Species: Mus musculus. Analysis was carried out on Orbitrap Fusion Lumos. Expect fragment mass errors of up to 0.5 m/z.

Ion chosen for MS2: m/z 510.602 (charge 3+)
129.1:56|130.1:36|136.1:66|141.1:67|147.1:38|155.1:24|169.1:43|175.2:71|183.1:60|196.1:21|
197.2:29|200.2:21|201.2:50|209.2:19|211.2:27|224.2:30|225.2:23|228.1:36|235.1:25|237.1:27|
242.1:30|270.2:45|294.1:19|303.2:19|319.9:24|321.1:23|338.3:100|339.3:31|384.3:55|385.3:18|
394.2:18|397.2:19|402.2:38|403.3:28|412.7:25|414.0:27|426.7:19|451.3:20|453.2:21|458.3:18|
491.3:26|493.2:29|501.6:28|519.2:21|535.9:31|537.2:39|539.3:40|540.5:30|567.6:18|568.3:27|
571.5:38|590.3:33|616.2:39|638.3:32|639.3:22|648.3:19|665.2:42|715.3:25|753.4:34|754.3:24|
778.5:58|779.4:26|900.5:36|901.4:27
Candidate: INPASM(+15.99)FDVHVKR [0.70]
Assignments: y1 175.2, a2 200.2, b2 228.1, y2 303.2, y5^2 319.9, y3-H2O 384.3, y3-H2O iso1 385.3, y3 402.2, y4 539.3, y9^2 568.3, y5 638.3, y6 753.4, y7 900.5